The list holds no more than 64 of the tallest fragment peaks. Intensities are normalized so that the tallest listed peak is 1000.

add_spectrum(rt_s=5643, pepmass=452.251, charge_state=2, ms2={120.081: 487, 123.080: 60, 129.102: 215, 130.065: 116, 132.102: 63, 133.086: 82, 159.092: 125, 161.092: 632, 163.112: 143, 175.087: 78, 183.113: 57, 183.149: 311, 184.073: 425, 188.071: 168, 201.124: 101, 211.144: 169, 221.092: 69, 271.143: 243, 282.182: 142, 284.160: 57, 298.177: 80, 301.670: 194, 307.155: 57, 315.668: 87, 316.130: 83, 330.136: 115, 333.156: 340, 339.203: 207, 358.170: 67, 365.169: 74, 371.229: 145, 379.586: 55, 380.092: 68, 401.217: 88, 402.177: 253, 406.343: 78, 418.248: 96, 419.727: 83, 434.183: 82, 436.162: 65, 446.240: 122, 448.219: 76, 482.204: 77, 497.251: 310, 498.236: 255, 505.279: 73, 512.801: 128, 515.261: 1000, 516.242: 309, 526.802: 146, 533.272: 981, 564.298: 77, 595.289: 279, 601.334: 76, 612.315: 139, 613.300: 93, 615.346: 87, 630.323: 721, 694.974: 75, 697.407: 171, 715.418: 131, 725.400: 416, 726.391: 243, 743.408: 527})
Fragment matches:
161.09: y2 +AA
371.23: y4 +PL
333.16: b3 +QGF
446.24: b4 +L
533.27: b5 +S
630.32: b6 +P
743.41: b7 +L
316.13: b3-NH3
515.26: b5-H2O
516.24: b5-NH3
612.32: b6-H2O
613.30: b6-NH3
725.40: b7-H2O
418.25: a4
505.28: a5
715.42: a7
183.11: internal LS-H2O
183.15: internal PL-CO
201.12: internal LS
211.14: internal PL
282.18: internal PLA
298.18: internal LSP
120.08: immonium F
Plausible peptides:
1. QGFLSPLAA [95%]
Molecular formula: C42H66N10O12 | Calculated mass: 902.4862 Da | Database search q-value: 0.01 | Order taken from the database: Q1-F3

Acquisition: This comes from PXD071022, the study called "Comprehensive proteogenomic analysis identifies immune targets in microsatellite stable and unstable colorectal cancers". Sampled organism(s): Homo sapiens. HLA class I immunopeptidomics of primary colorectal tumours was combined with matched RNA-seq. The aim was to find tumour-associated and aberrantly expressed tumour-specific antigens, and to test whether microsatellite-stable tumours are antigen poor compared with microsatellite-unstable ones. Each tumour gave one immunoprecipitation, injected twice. Experimental condition: material: primary tumor tissue (colon); clinical group: colorectal adenocarcinoma; extract: HLA class I peptides (W6/32 immunoprecipitation). Sample preparation did not include digestion with a protease. The instrument was Orbitrap Ascend.